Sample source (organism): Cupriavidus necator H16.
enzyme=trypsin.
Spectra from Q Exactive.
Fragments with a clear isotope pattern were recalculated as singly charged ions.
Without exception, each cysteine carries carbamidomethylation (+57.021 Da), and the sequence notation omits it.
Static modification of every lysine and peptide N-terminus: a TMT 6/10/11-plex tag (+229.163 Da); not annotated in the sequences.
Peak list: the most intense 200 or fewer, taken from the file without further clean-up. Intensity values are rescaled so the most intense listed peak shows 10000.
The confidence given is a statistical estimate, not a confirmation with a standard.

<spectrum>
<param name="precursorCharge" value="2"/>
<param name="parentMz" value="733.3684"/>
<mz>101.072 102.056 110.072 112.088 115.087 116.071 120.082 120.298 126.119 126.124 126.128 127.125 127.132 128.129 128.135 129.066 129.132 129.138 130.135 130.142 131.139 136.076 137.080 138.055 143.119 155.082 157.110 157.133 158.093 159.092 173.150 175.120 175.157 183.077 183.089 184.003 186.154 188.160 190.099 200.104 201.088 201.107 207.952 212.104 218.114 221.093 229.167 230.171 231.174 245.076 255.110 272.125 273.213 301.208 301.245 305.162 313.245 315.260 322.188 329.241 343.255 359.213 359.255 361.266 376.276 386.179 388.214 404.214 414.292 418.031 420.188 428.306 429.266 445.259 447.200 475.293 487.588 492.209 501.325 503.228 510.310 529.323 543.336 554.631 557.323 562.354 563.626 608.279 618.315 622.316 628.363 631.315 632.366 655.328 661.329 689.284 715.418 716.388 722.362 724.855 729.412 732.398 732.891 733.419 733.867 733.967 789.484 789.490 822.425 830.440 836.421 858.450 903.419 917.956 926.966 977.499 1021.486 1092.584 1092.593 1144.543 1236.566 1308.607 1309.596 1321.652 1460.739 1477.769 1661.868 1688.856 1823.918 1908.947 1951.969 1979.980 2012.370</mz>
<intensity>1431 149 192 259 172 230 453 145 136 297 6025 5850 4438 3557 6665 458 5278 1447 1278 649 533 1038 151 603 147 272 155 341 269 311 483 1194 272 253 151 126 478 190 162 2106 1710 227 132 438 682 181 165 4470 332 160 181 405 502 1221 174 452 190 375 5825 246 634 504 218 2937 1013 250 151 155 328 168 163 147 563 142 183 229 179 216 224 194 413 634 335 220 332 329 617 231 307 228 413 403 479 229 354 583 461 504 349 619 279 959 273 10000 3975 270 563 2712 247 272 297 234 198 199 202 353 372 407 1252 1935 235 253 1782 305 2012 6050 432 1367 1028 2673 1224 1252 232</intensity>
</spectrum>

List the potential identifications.
#1 AQQATENGDFR (secure)

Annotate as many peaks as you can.
128.135 reporter | 126.128 reporter | 127.125 reporter | 322.188 y2 | 129.132 reporter | 230.171 tag ion | 127.132 reporter | 128.129 reporter | 1144.543 b9 | 129.138 reporter | 101.072 imm Q | 130.135 reporter | 301.208 b1 | 175.120 y1 | 130.142 reporter | 529.323 a3 | 724.855 p-NH3++ | 429.266 b2 | 131.139 reporter | 273.213 a1 | 120.082 imm F | 305.162 y2-NH3 | 628.363 b4 | 231.174 tag ion isotope | 557.323 b3 | 126.124 reporter | 729.412 b5 | 158.093 y1-NH3 | 112.088 imm R-NH3 | 858.450 b6 | 608.279 y5 | 420.188 y3-NH3 | 157.110 y1-H2O | 102.056 imm E | 126.119 reporter

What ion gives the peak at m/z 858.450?
m/z 858.450, ion b6, the first 6 residues (AQQATE), charge 1+.

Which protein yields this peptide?
Acetyl-CoA C-acyltransferase (H16_A0170, Q0KF99), residues 187 to 197.

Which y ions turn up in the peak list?
y1, y2 and y5.